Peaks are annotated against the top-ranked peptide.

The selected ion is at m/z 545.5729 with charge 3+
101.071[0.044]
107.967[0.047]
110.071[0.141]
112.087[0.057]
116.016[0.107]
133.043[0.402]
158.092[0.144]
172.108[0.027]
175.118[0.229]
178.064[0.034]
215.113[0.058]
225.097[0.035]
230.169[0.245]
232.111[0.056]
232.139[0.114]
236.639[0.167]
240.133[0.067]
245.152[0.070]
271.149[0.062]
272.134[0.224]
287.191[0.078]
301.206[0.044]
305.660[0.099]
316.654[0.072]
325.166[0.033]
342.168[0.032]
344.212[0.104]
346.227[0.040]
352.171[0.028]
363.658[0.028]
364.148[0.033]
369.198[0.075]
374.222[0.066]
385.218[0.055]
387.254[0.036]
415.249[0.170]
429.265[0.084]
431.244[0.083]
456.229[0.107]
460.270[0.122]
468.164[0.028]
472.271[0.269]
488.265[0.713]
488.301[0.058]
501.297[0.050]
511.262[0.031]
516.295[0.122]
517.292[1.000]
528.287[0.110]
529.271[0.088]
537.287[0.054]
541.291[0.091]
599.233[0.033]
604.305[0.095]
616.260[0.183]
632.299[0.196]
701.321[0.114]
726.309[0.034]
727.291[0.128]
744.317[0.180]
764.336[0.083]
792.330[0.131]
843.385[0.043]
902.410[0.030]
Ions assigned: 175.118 = y1 +R; 232.139 = y2 +G; 369.198 = y3 +H; 456.229 = y4 +S; 616.260 = y5 +C(cam); 744.317 = y6 +Q; 843.385 = y7 +V; 344.212 = b1 +(tmt)-N; 415.249 = b2 +A; 472.271 = b3 +G; 632.299 = b4 +C(cam); 792.330 = b5 +C(cam); 158.092 = y1-NH3; 215.113 = y2-NH3; 352.171 = y3-NH3; 599.233 = y5-NH3; 726.309 = y6-H2O; 727.291 = y6-NH3; 363.658 = y6-H2O(2+); 364.148 = y6-NH3(2+); 387.254 = a2; 604.305 = a4; 764.336 = a5; 101.071 = immonium Q; 110.071 = immonium H; 112.087 = immonium R-NH3; 133.043 = immonium C(cam); 230.169 = cleaved tag
Top candidate: (tmt)-NAGC(cam)C(cam)VQC(cam)SHGR (very high)
Monoisotopic mass: 1633.7075 Da
Error: -6.5 ppm
From protein: Lysine-specific demethylase 4A (Kdm4a, Q8BW72)
Protein's organism: Mus musculus
Measured neutral mass: 1633.697 Da
Order taken from the database: none

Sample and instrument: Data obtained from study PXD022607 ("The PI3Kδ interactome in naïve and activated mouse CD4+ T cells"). Species sampled: Mus musculus. Conditions of this sample: material: CD4+ T cell blasts; extract: streptavidin affinity purification; mixed: p110δ-AviTag vs control pull-down, unstimulated vs TCR-stimulated. Proteins were cut into peptides with trypsin. Note that the data were acquired on Q Exactive Plus with HCD fragmentation.